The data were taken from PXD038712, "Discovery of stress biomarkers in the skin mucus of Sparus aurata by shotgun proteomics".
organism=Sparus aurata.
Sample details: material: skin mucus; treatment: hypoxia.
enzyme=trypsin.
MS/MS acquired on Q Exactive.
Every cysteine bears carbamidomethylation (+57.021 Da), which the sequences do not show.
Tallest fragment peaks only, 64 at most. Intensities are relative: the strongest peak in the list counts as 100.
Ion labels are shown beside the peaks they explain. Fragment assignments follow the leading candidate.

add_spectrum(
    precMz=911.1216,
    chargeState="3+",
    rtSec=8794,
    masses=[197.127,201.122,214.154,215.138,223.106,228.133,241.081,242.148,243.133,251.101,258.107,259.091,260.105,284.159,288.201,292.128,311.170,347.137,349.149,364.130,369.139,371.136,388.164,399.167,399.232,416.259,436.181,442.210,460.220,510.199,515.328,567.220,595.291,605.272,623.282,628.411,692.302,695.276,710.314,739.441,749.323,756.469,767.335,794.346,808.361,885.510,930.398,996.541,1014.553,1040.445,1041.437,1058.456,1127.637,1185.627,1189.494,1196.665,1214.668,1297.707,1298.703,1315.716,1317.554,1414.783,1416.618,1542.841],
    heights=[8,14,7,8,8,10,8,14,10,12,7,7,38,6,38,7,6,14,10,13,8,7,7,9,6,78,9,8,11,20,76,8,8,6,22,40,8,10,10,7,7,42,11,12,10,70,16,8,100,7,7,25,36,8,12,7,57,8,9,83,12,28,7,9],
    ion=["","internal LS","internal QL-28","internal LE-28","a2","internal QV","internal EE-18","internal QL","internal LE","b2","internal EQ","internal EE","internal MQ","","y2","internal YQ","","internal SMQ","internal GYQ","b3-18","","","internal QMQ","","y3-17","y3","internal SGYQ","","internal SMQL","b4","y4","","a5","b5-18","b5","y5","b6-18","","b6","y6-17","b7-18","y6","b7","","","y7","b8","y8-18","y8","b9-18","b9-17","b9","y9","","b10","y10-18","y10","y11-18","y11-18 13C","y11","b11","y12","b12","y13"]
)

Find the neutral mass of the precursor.
Neutral mass: 2730.343 Da; formula: (m/z − 1.00728) × 3.

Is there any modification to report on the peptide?
No modifications to list.

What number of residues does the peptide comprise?
Peptide length = 23 residues.

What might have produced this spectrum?
YSMQLSGYQMQVTSLEEQLVQLR (prob. 99%)

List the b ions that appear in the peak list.
b2, b4, b5, b6, b7, b8, b9, b10, b11 and b12.

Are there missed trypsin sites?
No, none.

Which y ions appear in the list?
y2, y3, y4, y5, y6, y7, y8, y9, y10, y11, y12 and y13.

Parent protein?
Keratin, type I cytoskeletal 13-like (LOC115575999, A0A671WCZ8), residues 350 to 372.